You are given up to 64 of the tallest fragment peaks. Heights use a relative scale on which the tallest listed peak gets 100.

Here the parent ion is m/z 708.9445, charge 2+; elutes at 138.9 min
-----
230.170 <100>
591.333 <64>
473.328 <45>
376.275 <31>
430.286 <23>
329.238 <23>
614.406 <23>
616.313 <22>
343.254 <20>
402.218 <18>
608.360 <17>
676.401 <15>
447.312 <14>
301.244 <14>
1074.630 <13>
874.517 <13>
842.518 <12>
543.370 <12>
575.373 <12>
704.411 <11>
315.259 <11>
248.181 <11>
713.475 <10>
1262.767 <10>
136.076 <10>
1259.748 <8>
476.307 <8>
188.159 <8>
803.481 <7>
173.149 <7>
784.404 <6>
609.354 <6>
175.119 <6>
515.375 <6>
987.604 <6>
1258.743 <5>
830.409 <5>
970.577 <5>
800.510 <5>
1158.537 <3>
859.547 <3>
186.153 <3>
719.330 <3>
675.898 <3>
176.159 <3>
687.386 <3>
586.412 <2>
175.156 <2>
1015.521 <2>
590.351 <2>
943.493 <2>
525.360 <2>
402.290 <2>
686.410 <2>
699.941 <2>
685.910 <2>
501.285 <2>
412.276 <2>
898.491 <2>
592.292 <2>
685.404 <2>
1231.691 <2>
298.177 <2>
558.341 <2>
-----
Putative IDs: {"[TMT6plex]-LSIAVEQAK[TMT6plex]": "firm, 99%"}
Precursor mass error: -0.6 ppm; Explained intensity: 49%; Cleavages seen: 8 of 8; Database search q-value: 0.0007; Protein match: Actin-related protein 5 (ACTR5, Q9H9F9); Species: Homo sapiens; Measured neutral mass: 1415.874 Da; Order not fixed by the main ion series: none
Marked peaks:
376.275	y1
447.312	y2
575.373	y3
704.411	y4
803.481	y5
874.517	y6
987.604	y7
1074.630	y8
343.254	b1
430.286	b2
543.370	b3
614.406	b4
713.475	b5
842.518	b6
970.577	b7
558.341	y3-NH3
687.386	y4-NH3
412.276	b2-H2O
525.360	b3-H2O
315.259	a1
402.290	a2
515.375	a3
586.412	a4
699.941	prec-H2O++
230.170	tag ion

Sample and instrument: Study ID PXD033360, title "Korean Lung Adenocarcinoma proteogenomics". Species sampled: Homo sapiens. Proteogenomic study of lung adenocarcinoma in never-smokers lacking EGFR and ALK alterations, integrating genome, transcriptome and TMT-based proteome and phosphoproteome of tumors and adjacent normal tissue. Tumors were classified into proliferation, immune, angiogenesis and metabolism subgroups with distinct outcomes. Each run is one high-pH fraction of a TMT 10-plex set mixing several patients' samples. Conditions of this sample: material: lung tissue; clinical group: never-smoker lung adenocarcinoma without EGFR or ALK alteration; extract: tryptic peptides, high-pH reversed-phase fraction, global proteome; fraction: 12. The protein sample was treated with trypsin for digestion. Acquisition details: instrument Q Exactive, fragmentation HCD.